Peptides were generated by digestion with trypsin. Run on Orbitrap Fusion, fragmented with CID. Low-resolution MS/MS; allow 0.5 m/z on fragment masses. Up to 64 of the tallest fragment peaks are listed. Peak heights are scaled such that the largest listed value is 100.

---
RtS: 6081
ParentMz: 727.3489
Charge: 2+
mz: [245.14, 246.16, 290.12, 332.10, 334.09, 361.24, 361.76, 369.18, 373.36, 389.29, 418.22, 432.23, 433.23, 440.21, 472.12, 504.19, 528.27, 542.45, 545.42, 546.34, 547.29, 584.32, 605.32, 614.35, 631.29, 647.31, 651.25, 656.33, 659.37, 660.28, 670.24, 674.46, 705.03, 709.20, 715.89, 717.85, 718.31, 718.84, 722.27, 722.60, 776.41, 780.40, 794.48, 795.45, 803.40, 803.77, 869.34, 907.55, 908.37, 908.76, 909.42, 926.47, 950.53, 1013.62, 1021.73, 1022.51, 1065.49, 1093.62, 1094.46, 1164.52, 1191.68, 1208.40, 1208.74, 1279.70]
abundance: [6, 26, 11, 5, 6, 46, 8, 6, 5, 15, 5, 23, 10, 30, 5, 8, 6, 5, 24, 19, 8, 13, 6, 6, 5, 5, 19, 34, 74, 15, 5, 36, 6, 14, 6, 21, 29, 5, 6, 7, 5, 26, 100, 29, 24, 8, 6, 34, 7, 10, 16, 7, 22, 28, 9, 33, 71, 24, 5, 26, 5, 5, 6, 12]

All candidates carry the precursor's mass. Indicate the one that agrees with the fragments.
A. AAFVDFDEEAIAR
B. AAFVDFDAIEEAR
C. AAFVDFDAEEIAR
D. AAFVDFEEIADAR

AAFVDFEEIADAR, listed as D.

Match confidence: very strong
Assignments: 246.16: y2, 290.12: b3, 361.24: y3, 389.29: b4, 432.23: y4, 504.19: b5, 528.27: y5-NH3, 545.42: y5, 647.31: y11-H2O²⁺, 651.25: b6, 656.33: y11²⁺, 674.46: y6, 718.31: prec-H2O²⁺, 780.40: b7, 803.40: y7, 909.42: b8, 950.53: y8, 1022.51: b9, 1065.49: y9, 1093.62: b10, 1094.46: b10+i, 1164.52: y10, 1279.70: b12